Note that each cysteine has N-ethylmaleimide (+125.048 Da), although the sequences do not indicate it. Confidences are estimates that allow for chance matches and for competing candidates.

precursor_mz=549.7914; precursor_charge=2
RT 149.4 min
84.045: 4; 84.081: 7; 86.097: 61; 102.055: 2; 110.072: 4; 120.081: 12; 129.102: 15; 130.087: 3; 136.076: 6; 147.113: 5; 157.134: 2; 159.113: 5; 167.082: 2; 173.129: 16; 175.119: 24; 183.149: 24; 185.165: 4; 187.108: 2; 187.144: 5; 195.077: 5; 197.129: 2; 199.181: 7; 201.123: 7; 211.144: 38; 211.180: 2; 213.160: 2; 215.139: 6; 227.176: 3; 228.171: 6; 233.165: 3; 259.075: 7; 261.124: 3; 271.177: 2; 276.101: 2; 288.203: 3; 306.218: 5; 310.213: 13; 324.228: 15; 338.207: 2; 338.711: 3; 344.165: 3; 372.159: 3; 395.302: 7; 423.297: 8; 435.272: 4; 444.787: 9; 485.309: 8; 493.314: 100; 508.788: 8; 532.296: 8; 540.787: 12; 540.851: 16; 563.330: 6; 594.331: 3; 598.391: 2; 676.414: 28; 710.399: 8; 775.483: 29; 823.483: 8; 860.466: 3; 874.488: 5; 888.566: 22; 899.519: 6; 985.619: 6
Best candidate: QM(ox)IFQFIR (confidence 0.99)
Modifications: oxidation on M2
Calculated mass: 1097.5692 Da
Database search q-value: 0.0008
Residues whose order the peaks leave open: Q1-M2
Peak identities:
mz,ion
84.045,imm(Q-NH3)
86.097,imm(L/I)
120.081,imm(F)
175.119,y1
259.075,b2-NH3
271.177,y2-NH3
276.101,b2
288.203,y2
372.159,b3-NH3
435.272,y3
540.787,parent-H2O^2
563.330,y4
710.399,y5
823.483,y6
860.466,b7-CH4SO

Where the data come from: Sample origin: Drosophila melanogaster. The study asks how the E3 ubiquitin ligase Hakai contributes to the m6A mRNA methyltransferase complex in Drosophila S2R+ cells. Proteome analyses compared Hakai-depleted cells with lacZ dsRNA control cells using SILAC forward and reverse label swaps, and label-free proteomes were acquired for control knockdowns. The sample: strain: S2R+; material: cells; genotype: control knockdown (lacZ dsRNA). Peptides were generated by digestion with trypsin. The fragmentation method was HCD, and the measurements were made on Q Exactive Plus.